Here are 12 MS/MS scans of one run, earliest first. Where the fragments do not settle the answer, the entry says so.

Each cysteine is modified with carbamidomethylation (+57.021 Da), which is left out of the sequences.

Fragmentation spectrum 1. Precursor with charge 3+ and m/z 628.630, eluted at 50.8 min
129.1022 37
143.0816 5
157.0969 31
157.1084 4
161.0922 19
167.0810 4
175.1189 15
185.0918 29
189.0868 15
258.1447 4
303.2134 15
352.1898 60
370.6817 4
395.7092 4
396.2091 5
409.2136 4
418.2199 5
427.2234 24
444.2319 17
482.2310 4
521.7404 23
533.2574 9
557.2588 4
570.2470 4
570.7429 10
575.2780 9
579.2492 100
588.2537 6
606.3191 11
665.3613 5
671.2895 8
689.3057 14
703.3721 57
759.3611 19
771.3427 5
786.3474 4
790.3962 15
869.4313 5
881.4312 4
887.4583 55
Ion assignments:
mz,ion
303.2134,y2
606.3191,y5
703.3721,y6
352.1898,y6++
395.7092,y7++
887.4583,y8
444.2319,y8++
189.0868,b2
533.2574,b5
129.1022,y1-H2O
689.3057,b7-H3PO4
161.0922,a2
157.0969,internal-PS-CO
167.0810,internal-PS-H2O
185.0918,internal-PS
258.1447,internal-KE
Potential peptides:
1. TSSKESS(ph)PIPSPTSDRK, 0.75
2. TSSKES(ph)SPIPSPTSDRK, 0.20

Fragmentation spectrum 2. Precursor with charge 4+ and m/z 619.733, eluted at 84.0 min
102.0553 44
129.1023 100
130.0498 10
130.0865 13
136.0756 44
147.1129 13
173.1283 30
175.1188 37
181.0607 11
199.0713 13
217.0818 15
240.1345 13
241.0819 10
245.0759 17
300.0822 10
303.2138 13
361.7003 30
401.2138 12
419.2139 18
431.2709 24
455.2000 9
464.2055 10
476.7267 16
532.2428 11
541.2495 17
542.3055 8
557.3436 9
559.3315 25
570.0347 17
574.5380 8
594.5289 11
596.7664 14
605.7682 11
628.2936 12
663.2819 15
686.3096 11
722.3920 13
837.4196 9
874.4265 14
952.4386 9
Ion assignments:
mz,ion
175.1188,y1
303.2138,y2
431.2709,y3
559.3315,y4
722.3920,y5
361.7003,y5++
837.4196,y6
419.2139,y6++
952.4386,y7
476.7267,y7++
541.2495,y8++
605.7682,y9++
663.2819,y10++
542.3055,y4-NH3
532.2428,y8-H2O++
596.7664,y9-H2O++
628.2936,b6-H3PO4
217.0818,internal-DE-CO
245.0759,internal-DE
102.0553,E immonium
136.0756,Y immonium
Potential peptides:
1. KSLDS(ph)DES(ph)EDEEDDYQQKR, 0.55
2. KS(ph)LDSDES(ph)EDEEDDYQQKR, 0.40

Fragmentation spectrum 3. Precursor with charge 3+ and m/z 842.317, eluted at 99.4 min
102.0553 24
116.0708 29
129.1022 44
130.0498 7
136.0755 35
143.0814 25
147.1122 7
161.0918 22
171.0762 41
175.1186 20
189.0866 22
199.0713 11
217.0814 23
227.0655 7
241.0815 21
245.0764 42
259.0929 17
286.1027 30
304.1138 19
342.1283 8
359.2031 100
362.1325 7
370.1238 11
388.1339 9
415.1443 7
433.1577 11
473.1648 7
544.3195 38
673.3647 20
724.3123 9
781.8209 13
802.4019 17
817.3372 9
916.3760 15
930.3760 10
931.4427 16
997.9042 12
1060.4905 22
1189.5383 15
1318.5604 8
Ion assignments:
mz,ion
175.1186,y1
359.2031,y3
544.3195,y5
673.3647,y6
802.4019,y7
931.4427,y8
1060.4905,y9
1189.5383,y10
1318.5604,y11
724.3123,y12++
781.8209,y13++
817.3372,y14++
189.0866,b2
304.1138,b3
433.1577,b4
916.3760,y16-H3PO4++
997.9042,y17-H3PO4++
171.0762,b2-H2O
286.1027,b3-H2O
415.1443,b4-H2O
161.0918,a2
199.0713,internal-TD-H2O
217.0814,internal-TD
227.0655,internal-DE-H2O
241.0815,internal-EE-H2O
245.0764,internal-DE
259.0929,internal-EE
370.1238,internal-EEE-H2O
388.1339,internal-EEE
102.0553,E immonium
136.0755,Y immonium
Potential peptides:
1. STDEYS(ph)EADEEEEEEEGKPSR, 0.99
Formula: C97H146N25O52P

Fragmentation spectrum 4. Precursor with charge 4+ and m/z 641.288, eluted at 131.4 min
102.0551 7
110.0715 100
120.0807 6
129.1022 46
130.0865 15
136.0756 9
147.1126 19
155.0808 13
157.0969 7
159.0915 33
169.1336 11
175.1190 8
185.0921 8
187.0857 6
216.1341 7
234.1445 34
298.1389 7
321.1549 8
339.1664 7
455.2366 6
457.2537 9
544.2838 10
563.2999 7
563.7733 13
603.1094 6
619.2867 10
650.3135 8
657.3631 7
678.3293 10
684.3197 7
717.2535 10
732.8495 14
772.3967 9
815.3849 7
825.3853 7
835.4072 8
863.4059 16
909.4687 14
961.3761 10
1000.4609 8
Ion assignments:
mz,ion
147.1126,y1
234.1445,y2
563.2999,y5
678.3293,y6
815.3849,y7
563.7733,y10++
684.3197,y13++
732.8495,y14++
717.2535,b5
961.3761,b7
129.1022,y1-H2O
130.0865,y1-NH3
216.1341,y2-H2O
619.2867,b5-H3PO4
863.4059,b7-H3PO4
1000.4609,b8-H3PO4
825.3853,b15-H3PO4++
155.0808,internal-PG
157.0969,internal-PS-CO
185.0921,internal-PS
339.1664,internal-PGPS
102.0551,E immonium
110.0715,H immonium
120.0807,F immonium
136.0756,Y immonium
Potential peptides:
1. RTS(ph)YEPFHPGPSPVDHDSLESK, 0.55
2. RT(ph)SYEPFHPGPSPVDHDSLESK, 0.30

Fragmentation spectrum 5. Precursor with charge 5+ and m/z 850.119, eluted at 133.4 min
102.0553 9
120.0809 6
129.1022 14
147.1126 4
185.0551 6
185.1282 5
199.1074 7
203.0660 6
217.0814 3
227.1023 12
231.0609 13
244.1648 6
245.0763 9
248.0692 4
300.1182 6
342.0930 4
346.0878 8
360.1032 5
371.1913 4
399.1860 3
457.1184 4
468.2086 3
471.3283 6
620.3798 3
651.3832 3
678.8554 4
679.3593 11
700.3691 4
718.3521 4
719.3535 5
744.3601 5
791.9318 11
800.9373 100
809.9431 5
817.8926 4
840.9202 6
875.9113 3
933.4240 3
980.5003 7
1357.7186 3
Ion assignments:
mz,ion
147.1126,y1
471.3283,y4
744.3601,y13++
817.8926,y14++
185.1282,b2
371.1913,b4
129.1022,y1-H2O
102.0553,E immonium
120.0809,F immonium
Potential peptides:
1. LAADEDDDDDDEEDDDEDDDDDDFDDEEAEEKAPVKK, 0.60
2. something else, 0.40

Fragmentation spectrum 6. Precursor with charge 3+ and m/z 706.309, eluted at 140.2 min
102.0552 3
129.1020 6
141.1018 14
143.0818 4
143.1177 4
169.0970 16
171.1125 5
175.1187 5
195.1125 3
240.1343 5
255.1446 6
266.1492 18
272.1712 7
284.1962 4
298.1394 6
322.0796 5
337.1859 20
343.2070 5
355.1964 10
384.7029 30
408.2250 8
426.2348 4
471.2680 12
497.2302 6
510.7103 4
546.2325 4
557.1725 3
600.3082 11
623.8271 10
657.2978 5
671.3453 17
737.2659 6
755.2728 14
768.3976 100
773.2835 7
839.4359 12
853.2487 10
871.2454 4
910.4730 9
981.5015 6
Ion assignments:
mz,ion
175.1187,y1
272.1712,y2
343.2070,y3
471.2680,y4
600.3082,y5
671.3453,y6
768.3976,y7
384.7029,y7++
839.4359,y8
910.4730,y9
981.5015,y10
623.8271,y13++
322.0796,b3
255.1446,y2-NH3
773.2835,b8-H3PO4
853.2487,b8-H2O
141.1018,internal-PA-CO
143.0818,internal-AA
169.0970,internal-PA
195.1125,internal-PP
240.1343,internal-PAA
266.1492,internal-PPA
298.1394,internal-PAE
337.1859,internal-PPAA
408.2250,internal-PPAAA
102.0552,E immonium
Potential peptides:
1. GPS(ph)PSS(ph)PTPPAAAAPAEQAPR, 0.55
2. GPS(ph)PSSPT(ph)PPAAAAPAEQAPR, 0.15
3. GPS(ph)PS(ph)SPTPPAAAAPAEQAPR, 0.15
4. something else, 0.15

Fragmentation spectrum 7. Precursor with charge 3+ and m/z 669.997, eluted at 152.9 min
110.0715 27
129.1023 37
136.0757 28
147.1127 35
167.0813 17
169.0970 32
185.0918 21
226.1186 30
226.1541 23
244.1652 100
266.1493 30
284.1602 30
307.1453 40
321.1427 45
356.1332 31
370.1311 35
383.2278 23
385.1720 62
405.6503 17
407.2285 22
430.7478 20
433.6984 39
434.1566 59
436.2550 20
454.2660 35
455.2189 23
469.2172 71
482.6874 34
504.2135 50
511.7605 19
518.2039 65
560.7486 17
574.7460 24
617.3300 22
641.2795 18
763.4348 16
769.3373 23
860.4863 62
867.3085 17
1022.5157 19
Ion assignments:
mz,ion
147.1127,y1
244.1652,y2
407.2285,y3
763.4348,y7
860.4863,y8
430.7478,y8++
370.1311,b5++
405.6503,b6++
867.3085,b7
434.1566,b7++
482.6874,b8++
518.2039,b9++
574.7460,b10++
129.1023,y1-H2O
226.1541,y2-H2O
504.2135,b4-H3PO4
641.2795,b5-H3PO4
321.1427,b5-H3PO4++
769.3373,b7-H3PO4
385.1720,b7-H3PO4++
433.6984,b8-H3PO4++
469.2172,b9-H3PO4++
167.0813,internal-PS-H2O
169.0970,internal-PA
185.0918,internal-PS
226.1186,internal-AGP
266.1493,internal-PSV-H2O
284.1602,internal-PSV
383.2278,internal-PSVV
454.2660,internal-PSVVA
617.3300,internal-PSVVAY
110.0715,H immonium
136.0757,Y immonium
Potential peptides:
1. RYS(ph)DHAGPAIPSVVAYPK, 0.99
Formula: C88H135N24O28P

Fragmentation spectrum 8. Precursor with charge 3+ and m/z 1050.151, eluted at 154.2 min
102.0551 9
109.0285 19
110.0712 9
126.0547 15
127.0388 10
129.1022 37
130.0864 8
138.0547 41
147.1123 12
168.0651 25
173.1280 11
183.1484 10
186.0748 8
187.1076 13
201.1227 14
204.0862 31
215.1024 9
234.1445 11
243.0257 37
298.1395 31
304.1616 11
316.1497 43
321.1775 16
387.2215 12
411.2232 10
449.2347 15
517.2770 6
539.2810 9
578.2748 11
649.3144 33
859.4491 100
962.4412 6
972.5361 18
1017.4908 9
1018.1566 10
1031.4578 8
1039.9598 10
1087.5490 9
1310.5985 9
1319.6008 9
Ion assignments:
mz,ion
147.1123,y1
234.1445,y2
321.1775,y3
449.2347,y4
578.2748,y5
649.3144,y6
859.4491,y8
972.5361,y9
1087.5490,y10
201.1227,b2
316.1497,b3
129.1022,y1-H2O
130.0864,y1-NH3
298.1395,b3-H2O
1039.9598,b19-H3PO4++
173.1280,a2
1017.4908,p-H3PO4+++
187.1076,internal-DV-CO
215.1024,internal-DV
411.2232,internal-PIAE
539.2810,internal-PIAEQ
102.0551,E immonium
110.0712,H immonium
Potential peptides:
1. LSDVDANTAIKHEEQS(ph)NEDIPIAEQSSK, 0.70
2. LSDVDANT(ph)AIKHEEQSNEDIPIAEQSSK, 0.20

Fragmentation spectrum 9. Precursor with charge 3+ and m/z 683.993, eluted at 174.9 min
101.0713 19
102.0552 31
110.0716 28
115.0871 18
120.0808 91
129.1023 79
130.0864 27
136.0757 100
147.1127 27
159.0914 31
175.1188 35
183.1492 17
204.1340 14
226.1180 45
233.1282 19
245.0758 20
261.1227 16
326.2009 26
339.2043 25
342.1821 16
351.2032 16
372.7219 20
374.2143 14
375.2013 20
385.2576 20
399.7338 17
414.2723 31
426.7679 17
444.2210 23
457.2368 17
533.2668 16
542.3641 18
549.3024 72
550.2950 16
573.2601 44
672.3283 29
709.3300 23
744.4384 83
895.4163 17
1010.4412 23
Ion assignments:
mz,ion
147.1127,y1
351.2032,y3
549.3024,y5
709.3300,y6
895.4163,y7
1010.4412,y8
129.1023,y1-H2O
130.0864,y1-NH3
375.2013,internal-QFV
101.0713,Q immonium
120.0808,F immonium
159.0914,W immonium
Potential peptides:
1. TKRS(ph)IQFVDWCPTGFK, 0.50
2. T(ph)KRSIQFVDWCPTGFK, 0.40

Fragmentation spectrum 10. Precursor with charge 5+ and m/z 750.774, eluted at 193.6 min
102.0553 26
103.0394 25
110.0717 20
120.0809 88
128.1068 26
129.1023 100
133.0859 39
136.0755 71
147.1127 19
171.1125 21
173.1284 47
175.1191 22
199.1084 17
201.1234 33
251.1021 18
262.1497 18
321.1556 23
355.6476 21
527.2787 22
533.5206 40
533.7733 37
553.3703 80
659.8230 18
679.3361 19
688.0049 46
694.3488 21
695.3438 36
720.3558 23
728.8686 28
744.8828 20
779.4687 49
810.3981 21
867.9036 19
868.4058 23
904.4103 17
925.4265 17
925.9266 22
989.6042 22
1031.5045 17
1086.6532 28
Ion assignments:
mz,ion
147.1127,y1
553.3703,y5
779.4687,y7
989.6042,y9
1086.6532,y10
659.8230,b12++
695.3438,b13++
744.8828,b14++
129.1023,y1-H2O
102.0553,E immonium
136.0755,Y immonium
Potential peptides:
1. KPSKYPLCSADAAVSTT(ph)PPGS(ph)PPPPPPLPEPPVLK, 0.35
2. KPSKYPLCSADAAVST(ph)TPPGS(ph)PPPPPPLPEPPVLK, 0.05
3. KPSKYPLCSADAAVS(ph)TTPPGS(ph)PPPPPPLPEPPVLK, 0.05
4. something else, 0.55

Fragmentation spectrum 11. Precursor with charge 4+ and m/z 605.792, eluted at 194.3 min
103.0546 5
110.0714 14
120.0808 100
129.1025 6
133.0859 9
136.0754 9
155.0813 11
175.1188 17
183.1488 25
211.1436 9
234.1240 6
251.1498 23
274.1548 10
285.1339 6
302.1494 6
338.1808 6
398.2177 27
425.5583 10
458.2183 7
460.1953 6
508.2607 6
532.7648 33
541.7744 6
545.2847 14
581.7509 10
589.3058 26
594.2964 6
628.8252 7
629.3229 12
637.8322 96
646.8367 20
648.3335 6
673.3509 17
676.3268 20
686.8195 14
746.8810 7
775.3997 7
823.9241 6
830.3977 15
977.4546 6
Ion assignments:
mz,ion
175.1188,y1
338.1808,y2
594.2964,y4
581.7509,y9++
686.8195,y11++
458.2183,y11+++
251.1498,b2
398.2177,b3
545.2847,b4
676.3268,b5
830.3977,b7
532.7648,y9-H3PO4++
589.3058,y10-H3PO4++
637.8322,y11-H3PO4++
673.3509,y12-H3PO4++
746.8810,y13-H3PO4++
775.3997,y14-H3PO4++
823.9241,y15-H3PO4++
648.3335,a5
155.0813,internal-PG
183.1488,internal-PL-CO
211.1436,internal-PL
285.1339,internal-HF
302.1494,internal-PGF
110.0714,H immonium
120.0808,F immonium
136.0754,Y immonium
Potential peptides:
1. LHFFMPGFAPLTSRGS(ph)QQYR, 0.35
2. LHFFMPGFAPLTS(ph)RGSQQYR, 0.35
3. LHFFMPGFAPLT(ph)SRGSQQYR, 0.25

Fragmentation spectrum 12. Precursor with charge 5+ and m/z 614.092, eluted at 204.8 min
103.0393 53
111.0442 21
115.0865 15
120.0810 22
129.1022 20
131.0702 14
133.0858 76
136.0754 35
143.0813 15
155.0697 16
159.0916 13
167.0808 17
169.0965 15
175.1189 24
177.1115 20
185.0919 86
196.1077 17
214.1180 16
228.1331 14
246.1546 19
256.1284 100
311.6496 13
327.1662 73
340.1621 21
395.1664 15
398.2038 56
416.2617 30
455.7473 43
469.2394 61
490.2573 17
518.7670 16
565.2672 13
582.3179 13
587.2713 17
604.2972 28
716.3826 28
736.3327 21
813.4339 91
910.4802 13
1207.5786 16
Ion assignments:
mz,ion
175.1189,y1
246.1546,y2
416.2617,y4
716.3826,y7
813.4339,y8
910.4802,y9
455.7473,y9++
185.0919,b2
256.1284,b3
327.1662,b4
398.2038,b5
469.2394,b6
582.3179,b7
490.2573,y10-H3PO4++
518.7670,y11-H3PO4++
1207.5786,y14-H3PO4
604.2972,y14-H3PO4++
167.0808,b2-H2O
228.1331,a3
115.0865,internal-AA-CO
143.0813,internal-AA
169.0965,internal-PA
214.1180,internal-AAA
340.1621,internal-PAGGG
159.0916,W immonium
Potential peptides:
1. (ac)-AAAAAALSGAGTPPAGGGAGGGGAGGGGS(ph)PPGGWAVAR, 0.90
Formula: C126H197N42O46P

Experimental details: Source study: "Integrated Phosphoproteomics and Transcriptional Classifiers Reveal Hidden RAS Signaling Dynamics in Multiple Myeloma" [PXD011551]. Source organism: Homo sapiens. Proteolysis was carried out with trypsin. Mass spectrometer: Q Exactive Plus. Fragmentation method: HCD.